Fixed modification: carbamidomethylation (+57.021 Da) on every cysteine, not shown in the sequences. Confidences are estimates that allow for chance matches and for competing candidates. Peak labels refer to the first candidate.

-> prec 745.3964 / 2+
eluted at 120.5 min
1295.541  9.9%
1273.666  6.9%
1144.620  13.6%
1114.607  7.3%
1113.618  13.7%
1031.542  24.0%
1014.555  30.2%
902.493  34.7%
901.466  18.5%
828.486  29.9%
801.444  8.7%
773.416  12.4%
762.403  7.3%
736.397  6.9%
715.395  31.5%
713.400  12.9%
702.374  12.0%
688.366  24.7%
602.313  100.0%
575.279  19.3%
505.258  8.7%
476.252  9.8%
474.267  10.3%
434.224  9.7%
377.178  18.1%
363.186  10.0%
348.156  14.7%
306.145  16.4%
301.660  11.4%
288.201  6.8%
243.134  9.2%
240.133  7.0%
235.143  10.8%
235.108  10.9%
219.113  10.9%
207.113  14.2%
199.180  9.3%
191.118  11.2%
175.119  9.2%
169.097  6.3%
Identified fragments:
175.119  y1
288.201  y2
474.267  y4
702.374  y6
773.416  y7
901.466  y8
1014.555  y9
1113.618  y10
235.108  b2
306.145  b3
377.178  b4
476.252  b5
207.113  a2
736.397  precursor-H2O 2+
Putative peptide: SFAAVIQALDGEIR
Confidence: high, 90%
Monoisotopic mass: 1488.7936 Da
Intensity explained: 30%
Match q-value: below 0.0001
Residues whose order the peaks leave open: S1-F2, L9-D10, G11-E12
Apparently also in the isolation window: FAELETILGDIDR, 2+, precursor 746.38. Ions: b2 219.113, b3 348.156, y5 575.279, y6 688.366, y7 801.444, y8 902.493, y9 1031.542, y10 1144.620, y11 1273.666

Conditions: The sample under study is from Cricetulus griseus. Conditions of this sample: strain: CHO-K1 (monoclonal antibody producing); material: cells; medium: SFM-II; treatment: temperature shift to 31 °C. The digestion used trypsin. Recorded with HCD fragmentation (instrument: Orbitrap Eclipse).